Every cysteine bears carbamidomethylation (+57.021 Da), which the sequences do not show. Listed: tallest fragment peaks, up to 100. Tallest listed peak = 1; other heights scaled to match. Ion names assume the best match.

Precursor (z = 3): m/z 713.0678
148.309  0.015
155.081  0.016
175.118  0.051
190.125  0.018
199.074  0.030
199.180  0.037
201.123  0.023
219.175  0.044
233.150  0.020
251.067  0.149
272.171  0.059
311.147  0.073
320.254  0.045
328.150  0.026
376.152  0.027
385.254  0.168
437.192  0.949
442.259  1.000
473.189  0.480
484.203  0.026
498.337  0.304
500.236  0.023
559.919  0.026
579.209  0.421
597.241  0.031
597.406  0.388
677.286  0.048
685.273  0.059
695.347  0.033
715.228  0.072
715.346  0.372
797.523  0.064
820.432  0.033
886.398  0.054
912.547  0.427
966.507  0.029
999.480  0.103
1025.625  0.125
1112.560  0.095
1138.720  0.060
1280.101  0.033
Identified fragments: 175.118 -> y1 +R | 272.171 -> y2 +P | 385.254 -> y3 +L | 498.337 -> y4 +L | 597.406 -> y5 +V | 797.523 -> y7 +SL | 912.547 -> y8 +D | 1025.625 -> y9 +I | 1138.720 -> y10 +L | 328.150 -> b3 +PET | 886.398 -> b9 | 999.480 -> b10 +L | 1112.560 -> b11 +L
Sequences that fit:
  PETPYSGPGLLIDSLVLLPR, 0.99
Mods: none; Calculated mass: 2136.1831 Da; Intensity explained: 32%; From protein: Laminin subunit beta-2 (LAMB2, P55268); Residues: 704-723; Measured neutral mass: 2136.182 Da; Termini: one end was not made by the enzyme; Residues whose order the peaks leave open: P1-T3, P4-G9, S14-L15

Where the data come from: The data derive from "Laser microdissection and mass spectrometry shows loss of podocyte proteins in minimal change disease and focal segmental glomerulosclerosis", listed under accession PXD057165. Material from Homo sapiens was analysed. Conditions of this sample: material: kidney glomeruli (laser-microdissected, FFPE biopsy); clinical group: membranous nephropathy. The peptides result from digestion with trypsin. These spectra were measured on Q Exactive.